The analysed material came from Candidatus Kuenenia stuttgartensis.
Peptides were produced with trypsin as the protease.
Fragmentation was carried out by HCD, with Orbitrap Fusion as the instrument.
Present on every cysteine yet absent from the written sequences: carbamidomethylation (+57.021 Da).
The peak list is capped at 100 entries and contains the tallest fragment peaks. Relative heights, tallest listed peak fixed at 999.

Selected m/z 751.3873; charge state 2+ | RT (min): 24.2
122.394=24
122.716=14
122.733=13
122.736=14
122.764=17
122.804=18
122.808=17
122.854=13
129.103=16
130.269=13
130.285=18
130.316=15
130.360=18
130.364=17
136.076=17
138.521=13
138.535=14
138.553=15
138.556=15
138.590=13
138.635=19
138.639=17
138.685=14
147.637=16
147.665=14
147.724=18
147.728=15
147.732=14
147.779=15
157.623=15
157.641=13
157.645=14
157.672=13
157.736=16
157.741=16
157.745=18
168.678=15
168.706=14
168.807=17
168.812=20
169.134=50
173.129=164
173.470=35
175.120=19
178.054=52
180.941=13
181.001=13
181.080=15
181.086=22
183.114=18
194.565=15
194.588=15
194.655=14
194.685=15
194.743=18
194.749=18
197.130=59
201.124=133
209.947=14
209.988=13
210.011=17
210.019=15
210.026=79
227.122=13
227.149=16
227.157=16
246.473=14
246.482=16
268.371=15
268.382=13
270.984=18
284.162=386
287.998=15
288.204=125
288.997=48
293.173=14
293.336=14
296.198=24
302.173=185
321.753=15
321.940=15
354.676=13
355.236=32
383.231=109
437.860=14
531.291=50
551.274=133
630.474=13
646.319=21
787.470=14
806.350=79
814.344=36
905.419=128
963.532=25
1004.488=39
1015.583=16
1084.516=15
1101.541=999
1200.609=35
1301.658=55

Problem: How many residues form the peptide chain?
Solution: Length: 13 residues.

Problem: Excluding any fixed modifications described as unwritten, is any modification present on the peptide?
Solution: None.

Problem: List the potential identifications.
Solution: SITVPVVCDQDIR
Certainty: secure, 99%

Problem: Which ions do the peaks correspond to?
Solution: 175.120 [y1 +R]; 288.204 [y2 +I]; 531.291 [y4 +QD]; 646.319 [y5 +D]; 806.350 [y6 +C]; 905.419 [y7 +V]; 1004.488 [y8 +V]; 1101.541 [y9 +P]; 551.274 [y9^2]; 1200.609 [y10 +V]; 1301.658 [y11 +T]; 201.124 [b2 +SI]; 302.173 [b3 +T]; 1084.516 [y9-NH3]; 183.114 [b2-H2O]; 284.162 [b3-H2O]; 383.231 [b4-H2O]; 173.129 [a2]; 169.134 [VP-CO internal]; 197.130 [VP internal]; 296.198 [VPV internal]

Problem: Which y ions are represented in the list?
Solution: y1, y2, y4, y5, y6, y7, y8, y9, y10 and y11.

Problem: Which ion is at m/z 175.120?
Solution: The m/z 175.120 peak is y1, meaning the last residue (R), charge 1+.